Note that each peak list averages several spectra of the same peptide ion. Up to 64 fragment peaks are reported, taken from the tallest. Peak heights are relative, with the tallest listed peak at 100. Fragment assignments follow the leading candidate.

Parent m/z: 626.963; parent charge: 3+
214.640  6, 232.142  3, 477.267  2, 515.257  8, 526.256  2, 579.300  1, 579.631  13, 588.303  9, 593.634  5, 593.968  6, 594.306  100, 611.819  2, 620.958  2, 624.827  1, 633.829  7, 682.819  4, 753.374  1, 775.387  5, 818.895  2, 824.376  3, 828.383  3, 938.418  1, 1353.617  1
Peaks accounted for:
ion	m/z
y2	232.142
precursor-H3PO4(3+)	594.306
precursor-H2O(3+)	620.958
b12-H3PO4(2+)	775.387
b12(2+)	824.376
ID: [iTRAQ4plex]-S[Phospho]DS[Phospho]TRGIRIPYPGR [long shot] or [iTRAQ4plex]-SDS[Phospho]T[Phospho]RGIRIPYPGR [long shot] or [iTRAQ4plex]-SDS[Phospho]TRGIRIPY[Phospho]PGR [long shot] or [iTRAQ4plex]-S[Phospho]DST[Phospho]RGIRIPYPGR [long shot]
The peaks do not settle the modification site.

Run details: The sample was taken from Mus musculus. These are HCD spectra.